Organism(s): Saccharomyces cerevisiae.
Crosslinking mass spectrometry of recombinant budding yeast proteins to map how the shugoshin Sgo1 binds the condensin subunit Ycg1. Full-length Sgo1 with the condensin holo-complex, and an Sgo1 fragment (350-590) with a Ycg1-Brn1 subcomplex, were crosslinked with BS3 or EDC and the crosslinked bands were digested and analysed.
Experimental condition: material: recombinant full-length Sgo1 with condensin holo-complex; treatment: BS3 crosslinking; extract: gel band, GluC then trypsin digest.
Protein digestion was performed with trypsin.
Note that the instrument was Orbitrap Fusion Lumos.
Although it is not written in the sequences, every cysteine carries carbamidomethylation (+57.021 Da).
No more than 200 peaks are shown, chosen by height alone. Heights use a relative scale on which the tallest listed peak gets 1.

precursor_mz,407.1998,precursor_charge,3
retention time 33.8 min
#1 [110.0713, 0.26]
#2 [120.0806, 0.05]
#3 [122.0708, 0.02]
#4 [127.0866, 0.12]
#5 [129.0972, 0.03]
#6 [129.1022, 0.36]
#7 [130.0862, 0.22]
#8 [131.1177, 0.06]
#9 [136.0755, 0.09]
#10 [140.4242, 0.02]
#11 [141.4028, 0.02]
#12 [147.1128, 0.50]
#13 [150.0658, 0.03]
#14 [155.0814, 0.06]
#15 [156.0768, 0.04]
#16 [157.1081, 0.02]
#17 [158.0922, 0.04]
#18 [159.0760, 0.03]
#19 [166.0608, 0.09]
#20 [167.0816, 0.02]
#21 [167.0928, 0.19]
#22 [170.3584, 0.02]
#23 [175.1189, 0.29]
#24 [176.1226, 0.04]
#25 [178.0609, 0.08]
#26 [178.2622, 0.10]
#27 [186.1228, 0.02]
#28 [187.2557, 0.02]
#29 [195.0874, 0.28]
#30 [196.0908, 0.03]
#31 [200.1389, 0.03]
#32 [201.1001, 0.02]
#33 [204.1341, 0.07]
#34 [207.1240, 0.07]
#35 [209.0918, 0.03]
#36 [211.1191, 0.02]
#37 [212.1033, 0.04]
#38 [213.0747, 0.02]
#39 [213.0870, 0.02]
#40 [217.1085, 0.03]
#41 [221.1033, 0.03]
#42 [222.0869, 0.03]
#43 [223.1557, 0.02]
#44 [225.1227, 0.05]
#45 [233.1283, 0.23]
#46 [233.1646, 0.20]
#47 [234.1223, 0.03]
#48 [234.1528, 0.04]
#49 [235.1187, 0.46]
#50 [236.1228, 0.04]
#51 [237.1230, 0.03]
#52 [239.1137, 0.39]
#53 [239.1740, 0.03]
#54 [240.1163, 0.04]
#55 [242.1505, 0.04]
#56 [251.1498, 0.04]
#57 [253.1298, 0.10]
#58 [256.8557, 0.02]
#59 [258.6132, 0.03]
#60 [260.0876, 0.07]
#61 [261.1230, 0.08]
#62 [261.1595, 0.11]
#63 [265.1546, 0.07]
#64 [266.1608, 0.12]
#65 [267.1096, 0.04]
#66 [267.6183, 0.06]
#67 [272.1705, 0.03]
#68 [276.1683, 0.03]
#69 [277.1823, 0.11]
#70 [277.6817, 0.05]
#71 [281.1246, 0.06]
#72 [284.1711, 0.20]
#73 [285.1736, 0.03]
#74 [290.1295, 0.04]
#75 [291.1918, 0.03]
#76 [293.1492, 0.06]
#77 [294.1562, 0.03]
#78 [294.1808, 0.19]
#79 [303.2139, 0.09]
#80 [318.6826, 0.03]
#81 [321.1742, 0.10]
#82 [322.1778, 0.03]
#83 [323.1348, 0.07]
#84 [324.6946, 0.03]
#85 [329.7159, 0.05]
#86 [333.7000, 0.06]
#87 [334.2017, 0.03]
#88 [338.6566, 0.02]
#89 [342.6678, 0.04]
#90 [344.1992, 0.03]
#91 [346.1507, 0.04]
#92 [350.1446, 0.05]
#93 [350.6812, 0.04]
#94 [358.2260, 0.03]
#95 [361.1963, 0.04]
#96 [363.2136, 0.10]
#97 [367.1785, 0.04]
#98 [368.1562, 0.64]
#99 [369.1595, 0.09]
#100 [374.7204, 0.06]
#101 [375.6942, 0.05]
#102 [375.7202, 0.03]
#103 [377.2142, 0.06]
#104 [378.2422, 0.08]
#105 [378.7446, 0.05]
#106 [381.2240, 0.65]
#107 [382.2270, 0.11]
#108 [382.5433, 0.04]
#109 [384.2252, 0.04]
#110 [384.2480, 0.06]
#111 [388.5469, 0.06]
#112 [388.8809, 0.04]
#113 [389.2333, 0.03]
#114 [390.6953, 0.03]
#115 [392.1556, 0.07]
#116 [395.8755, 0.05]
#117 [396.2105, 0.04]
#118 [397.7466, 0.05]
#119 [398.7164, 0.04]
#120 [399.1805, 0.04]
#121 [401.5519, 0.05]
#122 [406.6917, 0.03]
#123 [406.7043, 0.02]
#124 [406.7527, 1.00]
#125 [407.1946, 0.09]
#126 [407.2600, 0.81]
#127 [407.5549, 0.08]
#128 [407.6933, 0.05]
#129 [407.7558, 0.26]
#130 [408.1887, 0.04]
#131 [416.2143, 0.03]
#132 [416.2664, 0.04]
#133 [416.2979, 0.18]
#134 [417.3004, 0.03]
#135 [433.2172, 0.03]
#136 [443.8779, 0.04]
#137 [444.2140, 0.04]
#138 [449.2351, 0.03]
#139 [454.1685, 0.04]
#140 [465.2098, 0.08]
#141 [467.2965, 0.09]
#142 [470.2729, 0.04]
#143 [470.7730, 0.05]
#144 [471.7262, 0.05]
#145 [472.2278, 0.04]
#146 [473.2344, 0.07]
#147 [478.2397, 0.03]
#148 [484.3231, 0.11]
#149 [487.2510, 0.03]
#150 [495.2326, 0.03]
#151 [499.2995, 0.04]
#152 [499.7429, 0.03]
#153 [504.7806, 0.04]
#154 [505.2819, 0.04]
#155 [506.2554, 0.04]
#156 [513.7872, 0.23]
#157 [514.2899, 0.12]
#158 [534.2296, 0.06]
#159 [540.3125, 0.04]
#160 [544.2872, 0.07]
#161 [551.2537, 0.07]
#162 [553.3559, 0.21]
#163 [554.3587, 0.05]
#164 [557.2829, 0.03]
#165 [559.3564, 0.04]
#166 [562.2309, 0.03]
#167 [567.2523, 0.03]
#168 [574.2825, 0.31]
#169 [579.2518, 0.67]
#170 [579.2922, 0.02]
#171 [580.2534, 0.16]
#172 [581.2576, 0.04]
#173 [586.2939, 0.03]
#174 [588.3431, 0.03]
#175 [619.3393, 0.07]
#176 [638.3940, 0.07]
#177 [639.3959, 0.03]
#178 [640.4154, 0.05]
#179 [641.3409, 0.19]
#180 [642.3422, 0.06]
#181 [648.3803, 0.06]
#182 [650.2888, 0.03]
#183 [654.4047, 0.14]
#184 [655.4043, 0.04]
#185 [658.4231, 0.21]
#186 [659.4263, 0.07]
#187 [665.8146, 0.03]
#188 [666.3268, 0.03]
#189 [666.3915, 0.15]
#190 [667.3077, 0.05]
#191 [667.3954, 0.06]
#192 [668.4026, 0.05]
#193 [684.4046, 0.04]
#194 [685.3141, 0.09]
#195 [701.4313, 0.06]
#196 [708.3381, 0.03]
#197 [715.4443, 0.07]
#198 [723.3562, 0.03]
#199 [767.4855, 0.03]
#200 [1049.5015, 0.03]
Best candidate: THEPNPYPHK [very strong]
Bond coverage: 8 of 9 | From protein: Lysine--tRNA ligase, cytoplasmic (KRS1, P15180) | Location: 87-96 | Taxon: Saccharomyces cerevisiae
Fragment ions: 147.11 (y1 +K); 284.17 (y2 +H); 381.22 (y3 +P); 544.29 (y4 +Y); 641.34 (y5 +P); 321.17 (y5^2+); 239.11 (b2 +TH); 368.16 (b3 +E); 465.21 (b4 +P); 579.25 (b5 +N); 290.13 (b5^2+); 338.66 (b6^2+ +P); 129.10 (y1-18); 130.09 (y1-17); 266.16 (y2-18); 363.21 (y3-18); 551.25 (y9-17^2+); 221.10 (b2-18); 350.14 (b3-18); 562.23 (b5-17); 281.12 (b5-18^2+); 211.12 (a2); 495.23 (internal PYPH); 110.07 (Imm-H); 136.08 (Imm-Y); 240.12 (b2 iso1); 285.17 (y2 iso1); 369.16 (b3 iso1); 382.23 (y3 iso1); 580.25 (b5 iso1); 581.26 (b5 iso2); 642.34 (y5 iso1)